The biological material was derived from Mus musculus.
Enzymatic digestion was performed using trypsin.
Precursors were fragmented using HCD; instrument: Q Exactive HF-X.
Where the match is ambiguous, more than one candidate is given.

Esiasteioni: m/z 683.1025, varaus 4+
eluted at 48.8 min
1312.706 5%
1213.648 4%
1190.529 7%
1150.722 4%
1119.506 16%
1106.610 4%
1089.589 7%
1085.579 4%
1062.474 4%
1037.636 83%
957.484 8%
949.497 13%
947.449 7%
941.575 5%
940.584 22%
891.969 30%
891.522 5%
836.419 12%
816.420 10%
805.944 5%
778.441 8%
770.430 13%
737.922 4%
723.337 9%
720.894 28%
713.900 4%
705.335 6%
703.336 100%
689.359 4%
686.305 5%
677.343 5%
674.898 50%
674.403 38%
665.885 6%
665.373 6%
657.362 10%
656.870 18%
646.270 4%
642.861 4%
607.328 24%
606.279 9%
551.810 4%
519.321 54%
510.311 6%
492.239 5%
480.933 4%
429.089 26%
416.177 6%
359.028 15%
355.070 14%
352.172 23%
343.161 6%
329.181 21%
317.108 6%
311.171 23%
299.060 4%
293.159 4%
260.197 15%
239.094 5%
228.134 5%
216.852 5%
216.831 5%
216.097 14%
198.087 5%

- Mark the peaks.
  492.239 y4; 606.279 y5 +N; 703.336 y6 +P; 352.172 y6 2+; 816.420 y7 +L; 947.449 y8 +M; 1062.474 y9 +D; 1119.506 y10 +G; 1190.529 y11 +A; 1085.579 b10; 1213.648 b11 +Q; 607.328 b11 2+; 1312.706 b12 +V; 656.870 b12 2+; 720.894 b13 2+ +Q; 480.933 b13 3+; 770.430 b14 2+ +V; 805.944 b15 2+ +A; 891.969 b17 2+ +GD; 957.484 b18 2+ +M; 686.305 y6-NH3; 343.161 y6-H2O 2+; 228.134 internal VAG

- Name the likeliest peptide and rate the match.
  IKEIRESTGAQVQVAGDMLPNSTER
Est. probability: 0.99

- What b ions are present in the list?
  b10, b11, b12, b13, b14, b15, b17 and b18.

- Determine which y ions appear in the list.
  y4, y5, y6, y7, y8, y9, y10 and y11.